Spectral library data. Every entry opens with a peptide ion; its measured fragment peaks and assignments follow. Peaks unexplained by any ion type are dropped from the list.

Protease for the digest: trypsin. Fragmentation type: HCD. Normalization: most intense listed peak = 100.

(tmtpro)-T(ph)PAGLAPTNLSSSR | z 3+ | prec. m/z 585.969
175.1178 | 12 <y1>; 305.2124 | 22 <cleaved tag>; 431.2224 | 23 <y8 2+>; 436.2125 | 14 <y4>; 486.2256 | 16 <b1>; 553.3053 | 10 <precursor-H3PO4 3+>; 613.3593 | 21 <b4-H3PO4>; 654.3140 | 11 <b3>; 663.3387 | 16 <y6>; 711.3355 | 69 <b4>
764.3851 | 18 <y7>; 797.4791 | 11 <b6-H3PO4>; 824.4187 | 14 <b5>; 861.4369 | 100 <y8>; 895.4547 | 8 <b6>; 932.4738 | 18 <y9>; 1102.5801 | 10 <y11>
Chance of being right: 99%

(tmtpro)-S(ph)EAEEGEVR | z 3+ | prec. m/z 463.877
102.0546 | 35 <imm E>; 175.1183 | 34 <y1>; 274.1865 | 44 <y2>; 305.2134 | 23 <cleaved tag>; 460.2497 | 54 <y4>; 503.2767 | 100 <b2-H3PO4>; 571.2819 | 13 <y5-H2O>; 574.3140 | 50 <b3-H3PO4>; 589.2925 | 52 <y5>; 601.2539 | 9 <b2>
672.2921 | 8 <b3>; 700.3251 | 15 <y6-H2O>; 703.3561 | 16 <b4-H3PO4>; 718.3339 | 21 <y6>
Chance of being right: 99%

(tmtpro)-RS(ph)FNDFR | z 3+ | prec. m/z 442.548
112.0867 | 5 <imm R-NH3>; 120.0805 | 13 <imm F>; 158.0919 | 6 <y1-NH3>; 175.1184 | 18 <y1>; 231.1607 | 9 <b1 2+>; 265.6714 | 10 <b2-H3PO4 2+>; 305.1598 | 7 <y2-NH3>; 305.2134 | 16 <cleaved tag>; 322.1862 | 100 <y2>; 409.8890 | 25 <precursor-H3PO4 3+>
437.2124 | 6 <y3>; 453.7397 | 25 <b5-H3PO4 2+>; 502.7281 | 10 <b5 2+>; 551.2561 | 6 <y4>; 698.3220 | 6 <y5>; 767.3448 | 7 <y6-H3PO4>
Chance of being right: 99%